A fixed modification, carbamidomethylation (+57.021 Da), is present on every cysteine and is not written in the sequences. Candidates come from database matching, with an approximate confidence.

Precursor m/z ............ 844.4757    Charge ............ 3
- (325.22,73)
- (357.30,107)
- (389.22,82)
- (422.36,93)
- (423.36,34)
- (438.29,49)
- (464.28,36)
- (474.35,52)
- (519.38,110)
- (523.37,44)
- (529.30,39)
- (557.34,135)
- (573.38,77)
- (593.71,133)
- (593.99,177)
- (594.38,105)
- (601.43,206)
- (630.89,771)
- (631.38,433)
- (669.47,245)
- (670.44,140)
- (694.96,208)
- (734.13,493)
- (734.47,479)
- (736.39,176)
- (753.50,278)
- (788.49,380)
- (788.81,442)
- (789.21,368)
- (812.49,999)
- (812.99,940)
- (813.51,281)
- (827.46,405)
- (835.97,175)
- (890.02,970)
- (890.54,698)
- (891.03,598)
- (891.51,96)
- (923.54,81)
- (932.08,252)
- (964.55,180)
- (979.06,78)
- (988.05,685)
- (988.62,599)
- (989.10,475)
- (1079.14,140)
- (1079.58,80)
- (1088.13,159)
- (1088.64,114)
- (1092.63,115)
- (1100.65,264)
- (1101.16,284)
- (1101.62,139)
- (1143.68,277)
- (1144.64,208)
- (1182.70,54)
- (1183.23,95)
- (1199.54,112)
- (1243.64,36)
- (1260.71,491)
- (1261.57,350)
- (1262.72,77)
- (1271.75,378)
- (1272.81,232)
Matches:
1. APYPKPVPPPVKPAQHSAPNTPLK (highly likely, 90%)
Molecular formula: C119H187N31O30 | Calculated mass: 2530.4060 Da | Share of listed intensity explained: 49% | Neutral mass: 2530.405 Da
Fragment assignments: 357.30 y3, 474.35 b9²⁺, 557.34 b5, 593.99 y17³⁺, 630.89 y12²⁺, 669.47 y6, 670.44 y6 isotope, 694.96 y13²⁺, 734.13 y21³⁺, 736.39 b7-NH3, 753.50 b7, 788.81 y22³⁺, 827.46 y8, 890.02 y17²⁺, 932.08 b18²⁺, 964.55 y9, 979.06 y19-H2O²⁺, 988.05 y19²⁺, 1079.14 b21-H2O²⁺, 1088.13 b21²⁺, 1092.63 y10, 1100.65 y21²⁺, 1143.68 b11, 1144.64 b11 isotope, 1243.64 y12-NH3, 1260.71 y12, 1261.57 y12 isotope, 1271.75 b12, 1272.81 b12 isotope

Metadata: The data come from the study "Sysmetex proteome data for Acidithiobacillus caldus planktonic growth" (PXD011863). The sample comes from Acidithiobacillus caldus. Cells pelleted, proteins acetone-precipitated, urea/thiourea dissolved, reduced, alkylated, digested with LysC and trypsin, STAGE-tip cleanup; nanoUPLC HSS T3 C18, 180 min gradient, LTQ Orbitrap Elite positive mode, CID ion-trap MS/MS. Sample details: material: planktonic cells. Cleaved with trypsin. Mass spectrometer: LTQ Orbitrap Elite. Expect fragment mass errors of up to 0.5 m/z.